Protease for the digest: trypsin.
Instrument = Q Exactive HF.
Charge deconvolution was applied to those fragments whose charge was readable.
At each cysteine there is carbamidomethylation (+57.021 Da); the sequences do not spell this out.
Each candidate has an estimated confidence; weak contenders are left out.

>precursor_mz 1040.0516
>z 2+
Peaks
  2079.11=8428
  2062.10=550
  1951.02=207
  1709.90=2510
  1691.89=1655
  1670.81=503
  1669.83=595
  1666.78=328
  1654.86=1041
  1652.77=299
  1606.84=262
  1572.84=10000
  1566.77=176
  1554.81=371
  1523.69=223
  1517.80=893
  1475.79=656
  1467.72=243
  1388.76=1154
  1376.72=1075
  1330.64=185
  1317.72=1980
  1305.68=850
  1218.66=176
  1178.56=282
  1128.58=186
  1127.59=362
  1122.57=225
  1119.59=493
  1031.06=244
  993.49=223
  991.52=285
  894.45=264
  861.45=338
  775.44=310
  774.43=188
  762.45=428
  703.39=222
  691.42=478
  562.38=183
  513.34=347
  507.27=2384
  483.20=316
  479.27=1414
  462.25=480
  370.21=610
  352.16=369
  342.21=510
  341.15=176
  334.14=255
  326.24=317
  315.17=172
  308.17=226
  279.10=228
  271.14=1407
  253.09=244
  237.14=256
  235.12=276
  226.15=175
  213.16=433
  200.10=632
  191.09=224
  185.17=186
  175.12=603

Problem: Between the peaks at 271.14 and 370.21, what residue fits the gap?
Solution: Subtraction gives 99.07, which matches the residue mass of valine (V) (99.07).

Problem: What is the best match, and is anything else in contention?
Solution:
1) AQAVHPVASVQSELSLWTR - 99%

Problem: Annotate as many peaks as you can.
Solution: 1572.84: y14, 2079.11: precursor, 1709.90: y15, 507.27: b5, 1691.89: y15-H2O, 479.27: a5, 271.14: b3, 1376.72: y12, 1305.68: y11, 1475.79: y13, 200.10: b2, 370.21: b4, 175.12: y1, 342.21: a4, 1119.59: y9, 462.25: y3, 775.44: y6, 991.52: y8, 235.12: internal HP, 237.14: internal VH, 1031.06: precursor-H2O 2+, 308.17: internal AVH, 703.39: b7, 774.43: b8, 1218.66: y10, 315.17: internal SVQ

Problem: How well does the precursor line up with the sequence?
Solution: Compared with the calculated m/z (1040.0527), the error amounts to -1.1 ppm.

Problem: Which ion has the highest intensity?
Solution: The annotation at m/z 1572.84 is y14, which stands for the last 14 residues (PVASVQSELSLWTR), charge 1+.

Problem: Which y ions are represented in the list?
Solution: y1, y3, y6, y8, y9, y10, y11, y12, y13, y14 and y15.